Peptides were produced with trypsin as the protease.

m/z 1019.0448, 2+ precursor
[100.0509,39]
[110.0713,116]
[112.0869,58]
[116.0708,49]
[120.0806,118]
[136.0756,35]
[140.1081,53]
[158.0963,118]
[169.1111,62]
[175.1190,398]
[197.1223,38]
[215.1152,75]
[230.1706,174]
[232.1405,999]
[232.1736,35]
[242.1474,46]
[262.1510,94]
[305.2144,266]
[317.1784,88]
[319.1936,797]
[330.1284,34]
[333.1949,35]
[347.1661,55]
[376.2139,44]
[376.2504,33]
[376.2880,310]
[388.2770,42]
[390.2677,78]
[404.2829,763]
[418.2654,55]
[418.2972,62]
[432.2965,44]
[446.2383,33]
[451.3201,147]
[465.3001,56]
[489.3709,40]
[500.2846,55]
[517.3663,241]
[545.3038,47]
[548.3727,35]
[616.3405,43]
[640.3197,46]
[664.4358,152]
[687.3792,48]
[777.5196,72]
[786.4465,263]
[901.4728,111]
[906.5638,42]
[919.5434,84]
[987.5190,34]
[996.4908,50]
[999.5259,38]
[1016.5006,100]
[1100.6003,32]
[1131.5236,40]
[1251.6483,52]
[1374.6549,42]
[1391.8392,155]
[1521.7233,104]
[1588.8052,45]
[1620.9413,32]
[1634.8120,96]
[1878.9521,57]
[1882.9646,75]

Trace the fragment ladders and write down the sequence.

At charge 2+, a precursor m/z of 1019.0448 gives a neutral mass of 2036.075 Da.

In the y series, reading runs from the C-terminus and begins at water plus a proton (19.018):
y1 175.1190: +156.1012 = R
y2 232.1405: +57.0215 = G
y3 347.1661: +115.0256 = D
y4 446.2383: +99.0722 = V
y5 545.3038: +99.0655 = V
y6 616.3405: +71.0367 = A
y7 687.3792: +71.0387 = A
y8 786.4465: +99.0673 = V
y9 901.4728: +115.0263 = D
y10 1016.5006: +115.0278 = D
y11 1131.5236: +115.0230 = D
From the end of the y ladder to the whole peptide (MH+): 905.56 = an unassigned stretch

b-ion series, N-terminus onward, starting at 1.007 (a proton):
b1 404.2829: +403.2756 = V with the terminal +304.21
b2 517.3663: +113.0834 = L/I
b3 664.4358: +147.0695 = F
b4 777.5196: +113.0838 = L/I
b5 906.5638: +129.0442 = E
b? 1251.6483: +345.0845 = an unassigned stretch

So the match is [TMTpro]-VIFLEDDDVAAVVDGR, and its mass works out to 2036.075 Da. These steps cannot tell L from I.

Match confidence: firm
Assignments: y1 = 175.12, y2 = 232.14, y3 = 347.17, y4 = 446.24, y5 = 545.30, y6 = 616.34, y7 = 687.38, y8 = 786.45, y9 = 901.47, y10 = 1016.50, y11 = 1131.52, b1 = 404.28, b2 = 517.37, b3 = 664.44, b4 = 777.52, b5 = 906.56, b8 = 1251.65, y2-NH3 = 215.12, a1 = 376.29, a2 = 489.37, int DDV = 330.13, imm. R-NH3 = 112.09, imm. F = 120.08, tag ion = 305.21